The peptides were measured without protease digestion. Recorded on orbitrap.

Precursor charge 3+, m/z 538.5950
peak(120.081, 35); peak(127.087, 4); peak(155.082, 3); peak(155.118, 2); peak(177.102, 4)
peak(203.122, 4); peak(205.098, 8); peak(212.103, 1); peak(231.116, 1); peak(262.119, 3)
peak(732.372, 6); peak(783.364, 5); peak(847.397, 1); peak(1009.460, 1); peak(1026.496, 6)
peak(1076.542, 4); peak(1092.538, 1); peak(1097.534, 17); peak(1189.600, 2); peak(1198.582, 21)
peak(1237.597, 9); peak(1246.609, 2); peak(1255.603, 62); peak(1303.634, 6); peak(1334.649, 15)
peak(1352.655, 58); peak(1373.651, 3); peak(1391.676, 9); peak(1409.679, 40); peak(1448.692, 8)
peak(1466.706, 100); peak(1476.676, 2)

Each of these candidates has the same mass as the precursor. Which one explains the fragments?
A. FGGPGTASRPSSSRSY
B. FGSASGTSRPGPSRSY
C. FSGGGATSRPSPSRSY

The peptide is FGGPGTASRPSSSRSY (A). Matching the b and y ions to the spectrum gives 10 for A, 3 for B and 1 for C.

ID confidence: near certain
Marked peaks: 1466.706 (y15), 1255.603 (y12), 1352.655 (y13), 1409.679 (y14), 120.081 (Imm-F), 1198.582 (y11), 1097.534 (y10), 1334.649 (y13-H2O), 1237.597 (y12-H2O), 1391.676 (y14-H2O), 1448.692 (y15-H2O), 205.098 (b2), 1026.496 (y9), 783.364 (y7), 177.102 (a2), 127.087 (GP-CO internal), 155.082 (GP internal), 262.119 (b3), 212.103 (GGP internal)